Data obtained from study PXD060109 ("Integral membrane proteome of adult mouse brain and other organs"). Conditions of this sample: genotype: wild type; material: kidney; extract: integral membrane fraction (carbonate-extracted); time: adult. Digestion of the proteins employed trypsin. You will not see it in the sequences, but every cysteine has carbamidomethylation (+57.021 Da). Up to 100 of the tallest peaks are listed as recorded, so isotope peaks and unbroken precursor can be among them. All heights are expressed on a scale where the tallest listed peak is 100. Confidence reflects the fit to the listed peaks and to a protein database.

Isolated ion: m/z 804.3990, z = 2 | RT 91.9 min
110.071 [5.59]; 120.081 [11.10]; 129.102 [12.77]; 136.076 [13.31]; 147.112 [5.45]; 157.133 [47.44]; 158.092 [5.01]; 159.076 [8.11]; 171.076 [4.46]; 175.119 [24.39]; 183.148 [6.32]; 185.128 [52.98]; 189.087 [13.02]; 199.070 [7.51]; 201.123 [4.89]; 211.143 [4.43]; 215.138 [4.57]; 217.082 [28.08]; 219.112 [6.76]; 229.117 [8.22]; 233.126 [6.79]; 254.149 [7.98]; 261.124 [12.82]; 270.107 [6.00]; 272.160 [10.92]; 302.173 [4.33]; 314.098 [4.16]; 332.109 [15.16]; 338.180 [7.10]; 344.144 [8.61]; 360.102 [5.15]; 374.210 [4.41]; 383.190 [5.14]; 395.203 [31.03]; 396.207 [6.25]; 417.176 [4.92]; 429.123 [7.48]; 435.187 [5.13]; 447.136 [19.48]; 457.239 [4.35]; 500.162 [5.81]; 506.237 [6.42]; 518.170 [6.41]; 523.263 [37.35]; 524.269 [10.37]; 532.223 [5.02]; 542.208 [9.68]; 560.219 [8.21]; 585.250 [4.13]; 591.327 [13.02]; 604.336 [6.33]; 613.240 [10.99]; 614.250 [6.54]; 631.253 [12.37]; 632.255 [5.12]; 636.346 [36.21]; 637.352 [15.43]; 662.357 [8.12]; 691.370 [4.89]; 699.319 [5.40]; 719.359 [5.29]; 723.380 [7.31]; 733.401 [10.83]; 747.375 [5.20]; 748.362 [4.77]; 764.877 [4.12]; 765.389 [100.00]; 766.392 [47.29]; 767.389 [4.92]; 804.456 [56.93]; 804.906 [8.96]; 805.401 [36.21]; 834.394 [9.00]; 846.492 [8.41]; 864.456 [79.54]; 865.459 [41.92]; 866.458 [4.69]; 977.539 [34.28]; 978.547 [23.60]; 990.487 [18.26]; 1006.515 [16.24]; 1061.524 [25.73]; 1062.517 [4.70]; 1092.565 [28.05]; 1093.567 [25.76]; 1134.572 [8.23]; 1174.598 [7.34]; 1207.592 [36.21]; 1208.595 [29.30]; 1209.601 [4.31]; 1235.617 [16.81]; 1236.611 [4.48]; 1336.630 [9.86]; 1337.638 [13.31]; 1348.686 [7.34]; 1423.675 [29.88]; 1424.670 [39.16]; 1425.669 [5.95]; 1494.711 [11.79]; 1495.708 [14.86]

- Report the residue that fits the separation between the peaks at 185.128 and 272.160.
  Delta = 87.032; match: serine (S) (residue mass 87.032).

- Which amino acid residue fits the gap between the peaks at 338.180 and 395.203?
  Observed difference: 57.023. Matching residue: glycine (G). Residue mass: 57.021.

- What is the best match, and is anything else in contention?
  IASEDDLVEIQGYR
Confidence: 99%
Could also be: n/a

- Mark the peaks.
  m/z 765.389: y6
m/z 864.456: y7
m/z 185.128: b2
m/z 157.133: a2
m/z 766.392: y6 iso1
m/z 865.459: y7 iso1
m/z 1424.670: y12 iso1
m/z 523.263: y4
m/z 636.346: y5
m/z 1207.592: y10
m/z 977.539: y8
m/z 395.203: y3
m/z 1423.675: y12
m/z 1208.595: y10 iso1
m/z 217.082: int(SE)
m/z 1092.565: y9
m/z 1093.567: y9 iso1
m/z 175.119: y1
m/z 978.547: y8 iso1
m/z 447.136: int(SEDD)
m/z 637.352: y5 iso1
m/z 332.109: int(SED)
m/z 1495.708: y13 iso1
m/z 136.076: immonium Y
m/z 1337.638: y11 iso1
m/z 189.087: int(SE-CO)
m/z 631.253: b6
m/z 1494.711: y13
m/z 613.240: b6-H2O
m/z 272.160: b3
m/z 524.269: y4 iso1
m/z 1336.630: y11
m/z 344.144: int(DDL)
m/z 229.117: int(DL)
m/z 159.076: int(AS)
m/z 254.149: b3-H2O
m/z 199.070: int(SE-H2O)
m/z 338.180: y2
m/z 506.237: y4-NH3
m/z 396.207: y3 iso1
m/z 1425.669: y12 iso2
m/z 747.375: y6-H2O
m/z 360.102: int(EDD)
m/z 383.190: b4-H2O
m/z 632.255: b6 iso1
m/z 158.092: y1-NH3
m/z 767.389: y6 iso2
m/z 201.123: int(DL-CO)
m/z 748.362: y6-NH3
m/z 866.458: y7 iso2
m/z 1209.601: y10 iso2
m/z 314.098: int(SED-H2O)